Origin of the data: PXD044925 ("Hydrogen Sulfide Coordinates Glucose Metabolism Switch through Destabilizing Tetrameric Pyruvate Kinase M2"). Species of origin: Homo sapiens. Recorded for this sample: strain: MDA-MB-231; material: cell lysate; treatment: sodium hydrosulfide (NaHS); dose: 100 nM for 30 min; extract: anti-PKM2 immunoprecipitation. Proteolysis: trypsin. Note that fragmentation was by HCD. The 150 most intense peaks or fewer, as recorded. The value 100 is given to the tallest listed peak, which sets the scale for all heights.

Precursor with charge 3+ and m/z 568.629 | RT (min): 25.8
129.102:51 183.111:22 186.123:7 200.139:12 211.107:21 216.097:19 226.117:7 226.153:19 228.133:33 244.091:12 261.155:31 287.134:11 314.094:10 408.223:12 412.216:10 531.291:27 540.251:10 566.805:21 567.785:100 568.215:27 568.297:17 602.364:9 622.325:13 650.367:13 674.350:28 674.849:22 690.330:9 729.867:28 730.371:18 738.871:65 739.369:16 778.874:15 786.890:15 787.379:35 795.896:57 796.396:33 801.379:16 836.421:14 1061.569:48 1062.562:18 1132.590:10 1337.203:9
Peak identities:
mz,ion
261.155,y2 +NK
408.223,y3 +F
836.421,y7
1061.569,y9 +PK
531.291,y9^2
566.805,y10^2 +A
674.350,y12^2 +SQ
738.871,y13^2 +E
795.896,y14^2 +N
228.133,b2 +LN
129.102,y1-18
622.325,y11-17^2
729.867,y13-18^2
786.890,y14-18^2
787.379,y14-17^2
211.107,b2-17
200.139,a2
216.097,int. SQ
226.153,int. PK
244.091,int. NE
287.134,int. SQA
412.216,int. PKAD
674.849,y12^2 13C
730.371,y13-18^2 13C
739.369,y13^2 13C
796.396,y14^2 13C
Suggested sequence: LNESQAPKADNKFNK
Probability correct: 99%
Molecular formula: C73H118N22O25
Intensity explained: 69%
From protein: Immunoglobulin G-binding protein A (spa, P38507)
Taxon: Staphylococcus aureus